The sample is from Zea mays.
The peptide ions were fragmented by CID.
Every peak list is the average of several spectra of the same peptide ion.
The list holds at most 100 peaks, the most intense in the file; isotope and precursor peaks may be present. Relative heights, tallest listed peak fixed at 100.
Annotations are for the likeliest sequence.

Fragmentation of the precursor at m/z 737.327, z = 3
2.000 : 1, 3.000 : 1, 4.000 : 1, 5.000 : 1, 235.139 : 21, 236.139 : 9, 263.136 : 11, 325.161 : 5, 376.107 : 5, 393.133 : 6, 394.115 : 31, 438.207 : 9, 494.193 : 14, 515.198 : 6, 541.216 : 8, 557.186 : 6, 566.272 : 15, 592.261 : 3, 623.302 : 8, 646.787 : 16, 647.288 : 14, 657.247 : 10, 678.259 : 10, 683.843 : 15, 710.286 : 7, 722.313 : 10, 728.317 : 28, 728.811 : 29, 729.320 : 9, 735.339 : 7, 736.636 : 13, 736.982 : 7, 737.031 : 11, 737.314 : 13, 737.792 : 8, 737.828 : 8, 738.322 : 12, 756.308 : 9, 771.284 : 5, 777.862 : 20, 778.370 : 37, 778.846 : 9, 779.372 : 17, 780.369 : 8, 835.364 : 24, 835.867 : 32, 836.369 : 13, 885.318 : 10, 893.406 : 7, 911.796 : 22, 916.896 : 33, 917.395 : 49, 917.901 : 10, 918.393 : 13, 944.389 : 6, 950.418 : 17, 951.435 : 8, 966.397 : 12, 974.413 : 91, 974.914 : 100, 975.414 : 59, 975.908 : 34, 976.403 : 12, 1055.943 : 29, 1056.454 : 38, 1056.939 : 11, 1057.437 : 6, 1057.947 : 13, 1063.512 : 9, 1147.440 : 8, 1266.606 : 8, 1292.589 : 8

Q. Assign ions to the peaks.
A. 438.207 is y4 | 778.370 is y7 | 893.406 is y8 | 950.418 is y9 | 1063.512 is y10 | 1292.589 is y12 | 646.787 is y12++ | 728.317 is y13++ | 777.862 is y14++ | 835.364 is y15++ | 916.896 is y16++ | 974.413 is y17++ | 1055.943 is y18++ | 263.136 is b2 | 541.216 is b4 | 1147.440 is b9 | 235.139 is a2 | 737.314 is precursor+++ | 393.133 is int(YND) | 394.115 is int(DYD) | 557.186 is int(YDYD) | 623.302 is int(PDKNPA) | 647.288 is y12++ isotope | 728.811 is y13++ isotope | 729.320 is y13++ 2nd isotope | 779.372 is y7 isotope | 780.369 is y7 2nd isotope | 835.867 is y15++ isotope | 836.369 is y15++ 2nd isotope | 917.395 is y16++ isotope | 917.901 is y16++ 2nd isotope | 918.393 is y16++ 3rd isotope | 951.435 is y9 isotope | 974.914 is y17++ isotope | 975.414 is y17++ 2nd isotope | 975.908 is y17++ 3rd isotope | 1056.454 is y18++ isotope | 1056.939 is y18++ 2nd isotope | 1057.437 is y18++ 3rd isotope

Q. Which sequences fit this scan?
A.
1) VYDYDVYNDLGDPDKNPAH (confidence 0.99)

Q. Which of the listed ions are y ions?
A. y4, y7, y8, y9, y10, y12, y13, y14, y15, y16, y17 and y18.

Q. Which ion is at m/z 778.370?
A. The signal at m/z 778.370 is annotated y7: the last 7 residues (PDKNPAH), charge 1+.

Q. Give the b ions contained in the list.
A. b2, b4 and b9.